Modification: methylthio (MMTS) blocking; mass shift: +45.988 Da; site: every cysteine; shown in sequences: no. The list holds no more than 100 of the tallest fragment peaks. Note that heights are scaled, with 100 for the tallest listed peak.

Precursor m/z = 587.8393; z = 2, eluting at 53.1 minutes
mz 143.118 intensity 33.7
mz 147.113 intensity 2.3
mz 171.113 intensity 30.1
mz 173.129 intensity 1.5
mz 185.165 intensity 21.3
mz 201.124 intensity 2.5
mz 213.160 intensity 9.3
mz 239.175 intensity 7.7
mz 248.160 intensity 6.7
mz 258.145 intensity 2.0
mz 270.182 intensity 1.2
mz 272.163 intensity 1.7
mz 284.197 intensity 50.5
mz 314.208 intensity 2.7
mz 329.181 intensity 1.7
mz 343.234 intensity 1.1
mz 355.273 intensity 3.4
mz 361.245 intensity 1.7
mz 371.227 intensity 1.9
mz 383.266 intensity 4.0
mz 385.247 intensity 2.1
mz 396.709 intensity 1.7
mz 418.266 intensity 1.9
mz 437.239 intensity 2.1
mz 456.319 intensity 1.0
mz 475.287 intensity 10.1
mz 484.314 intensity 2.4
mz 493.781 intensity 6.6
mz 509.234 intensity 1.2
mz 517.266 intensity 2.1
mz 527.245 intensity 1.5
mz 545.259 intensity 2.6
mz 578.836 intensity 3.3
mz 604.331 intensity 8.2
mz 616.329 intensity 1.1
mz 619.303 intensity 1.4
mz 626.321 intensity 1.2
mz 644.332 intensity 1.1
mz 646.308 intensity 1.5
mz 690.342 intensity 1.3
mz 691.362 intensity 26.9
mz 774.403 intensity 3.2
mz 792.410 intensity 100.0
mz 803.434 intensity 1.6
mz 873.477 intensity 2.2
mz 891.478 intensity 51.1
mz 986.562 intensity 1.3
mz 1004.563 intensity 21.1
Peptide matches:
1. GILVTSEGGITK (high)
Modifications: none
Precursor mass error: +3.0 ppm
Intensity explained: 92%
Cleavages seen: 10 of 11
Protein: Enoyl-CoA delta isomerase 2 (Eci2, Q5XIC0)
Precursor neutral mass: 1173.664 Da
Fragment matches: 143.118 = a_2 | 147.113 = y_1 | 171.113 = b_2 | 173.129 = int. VT-CO | 185.165 = int. LV-CO | 201.124 = int. VT | 213.160 = int. LV | 248.160 = y_2 | 272.163 = int. GIT | 284.197 = b_3 | 314.208 = int. LVT | 329.181 = int. GGIT | 343.234 = y_3-H2O | 355.273 = a_4 | 361.245 = y_3 | 383.266 = b_4 | 396.709 = y_8++ | 418.266 = y_4 | 437.239 = y_9-H2O++ | 456.319 = a_5 | 475.287 = y_5 | 484.314 = b_5 | 493.781 = y_10-H2O++ | 578.836 = prec-H2O++ | 604.331 = y_6 | 691.362 = y_7 | 774.403 = y_8-H2O | 792.410 = y_8 | 891.478 = y_9 | 1004.563 = y_10

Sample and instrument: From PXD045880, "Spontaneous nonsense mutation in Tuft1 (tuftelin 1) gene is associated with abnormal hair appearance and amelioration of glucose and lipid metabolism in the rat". The sample originates from Rattus norvegicus. Sample details: strain: BXH6 recombinant inbred; material: liver; genotype: Tuft1 nonsense mutant. The sample was digested using trypsin. Peptides were fragmented with HCD and the spectra were recorded on Orbitrap Exploris 480.